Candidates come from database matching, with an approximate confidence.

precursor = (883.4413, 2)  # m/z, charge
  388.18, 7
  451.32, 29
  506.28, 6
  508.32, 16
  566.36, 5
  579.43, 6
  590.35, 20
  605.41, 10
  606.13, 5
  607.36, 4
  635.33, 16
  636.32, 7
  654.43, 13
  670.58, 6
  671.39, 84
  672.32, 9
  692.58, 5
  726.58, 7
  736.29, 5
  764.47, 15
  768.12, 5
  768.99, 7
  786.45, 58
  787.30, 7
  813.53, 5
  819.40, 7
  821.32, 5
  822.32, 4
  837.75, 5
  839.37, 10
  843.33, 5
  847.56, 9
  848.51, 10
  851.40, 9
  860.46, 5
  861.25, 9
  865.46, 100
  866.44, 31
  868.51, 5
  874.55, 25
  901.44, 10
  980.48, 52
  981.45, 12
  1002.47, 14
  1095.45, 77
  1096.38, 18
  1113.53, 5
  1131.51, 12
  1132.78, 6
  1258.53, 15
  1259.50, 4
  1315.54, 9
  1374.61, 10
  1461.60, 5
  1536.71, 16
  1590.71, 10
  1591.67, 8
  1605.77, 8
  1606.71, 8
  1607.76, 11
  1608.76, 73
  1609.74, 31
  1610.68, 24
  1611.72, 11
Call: [+304.2071]-SNEETDDYGK[+304.2071] 0.99
Molecular formula: C62[13C]14H118N14[15N]4O29
Calculated mass: 1764.8663 Da
Backbone bonds with an ion: 9 of 9
From protein: Cyclin-dependent kinase 12 (CDK12, Q9NYV4)
Species: Homo sapiens
Precursor neutral mass: 1764.868 Da
Peak identities: 865.46 = b5 | 671.39 = y3 | 1095.45 = b7 | 786.45 = y4 | 980.48 = b6 | 866.44 = b5 iso1 | 451.32 = y1 | 874.55 = p-H2O++ | 1096.38 = b7 iso1 | 508.32 = y2 | 635.33 = b3 | 1258.53 = b8 | 764.47 = b4 | 1002.47 = y6 | 654.43 = y3-NH3 | 981.45 = b6 iso1 | 1131.51 = y7 | 901.44 = y5 | 1374.61 = y9 | 1315.54 = b9 | 672.32 = y3 iso1 | 636.32 = b3 iso1 | 787.30 = y4 iso1 | 506.28 = b2 | 1113.53 = y7-H2O | 566.36 = y7++ | 736.29 = a4 | 1259.50 = b8 iso1

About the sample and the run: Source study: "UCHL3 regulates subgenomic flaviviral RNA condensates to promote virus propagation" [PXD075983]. Species: Homo sapiens. The protease used was trypsin. Mass spectrometer: Q Exactive HF. Fragmentation method: CID. Fragments were measured at unit resolution, so match them within 0.5 m/z.